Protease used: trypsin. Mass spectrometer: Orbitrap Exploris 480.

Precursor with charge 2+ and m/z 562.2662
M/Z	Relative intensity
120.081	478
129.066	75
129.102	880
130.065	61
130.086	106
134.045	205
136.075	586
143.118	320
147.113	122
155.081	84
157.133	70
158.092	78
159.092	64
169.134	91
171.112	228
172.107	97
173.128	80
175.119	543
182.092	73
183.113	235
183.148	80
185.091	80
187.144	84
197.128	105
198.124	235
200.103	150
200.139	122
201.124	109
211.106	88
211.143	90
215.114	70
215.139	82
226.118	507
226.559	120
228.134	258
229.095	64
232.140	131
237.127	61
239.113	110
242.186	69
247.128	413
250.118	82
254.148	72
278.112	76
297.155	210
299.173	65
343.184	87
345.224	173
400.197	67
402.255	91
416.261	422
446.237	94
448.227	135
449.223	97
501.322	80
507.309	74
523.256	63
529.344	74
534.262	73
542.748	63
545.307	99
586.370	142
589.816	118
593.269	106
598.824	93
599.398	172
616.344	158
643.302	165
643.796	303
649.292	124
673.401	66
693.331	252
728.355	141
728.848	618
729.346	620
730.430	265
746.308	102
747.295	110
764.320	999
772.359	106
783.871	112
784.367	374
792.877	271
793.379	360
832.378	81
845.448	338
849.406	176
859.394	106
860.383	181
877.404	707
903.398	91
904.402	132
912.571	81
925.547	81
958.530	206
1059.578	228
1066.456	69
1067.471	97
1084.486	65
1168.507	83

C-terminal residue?
It is aspartate (D).

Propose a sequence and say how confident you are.
KNGSFDDILD
Confidence in the match: 0.99

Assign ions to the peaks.
134.045 y1; 247.128 y2; 534.262 b5; 649.292 b6; 764.320 b7; 877.404 b8; 226.118 b2-17; 746.308 b7-18; 747.295 b7-17; 859.394 b8-18; 860.383 b8-17; 849.406 a8; 120.081 Imm-F

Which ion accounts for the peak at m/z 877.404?
You are looking at b8 at m/z 877.404, which corresponds to the first 8 residues (KNGSFDDI), charge 1+.